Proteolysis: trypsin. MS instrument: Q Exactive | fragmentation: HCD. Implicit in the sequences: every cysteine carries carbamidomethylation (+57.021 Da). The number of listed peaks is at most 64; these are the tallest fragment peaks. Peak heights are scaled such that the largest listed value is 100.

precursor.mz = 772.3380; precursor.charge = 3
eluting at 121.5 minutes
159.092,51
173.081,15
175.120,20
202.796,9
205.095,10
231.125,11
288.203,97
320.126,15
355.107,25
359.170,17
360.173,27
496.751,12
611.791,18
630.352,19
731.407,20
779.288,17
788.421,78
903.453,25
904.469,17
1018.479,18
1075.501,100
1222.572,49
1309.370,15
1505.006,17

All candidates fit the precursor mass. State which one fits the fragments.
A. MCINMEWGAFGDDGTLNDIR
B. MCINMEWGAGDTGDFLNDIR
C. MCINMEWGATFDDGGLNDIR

Answer: A

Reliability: 0.99
Explained peaks: 159.09 is W immonium, 175.12 is y1+, 205.10 is int(FG), 288.20 is y2+, 320.13 is int(FGD), 611.79 is y11++, 630.35 is y5+, 731.41 is y6+, 779.29 is b6+, 788.42 is y7+, 903.45 is y8+, 1018.48 is y9+, 1075.50 is y10+, 1222.57 is y11+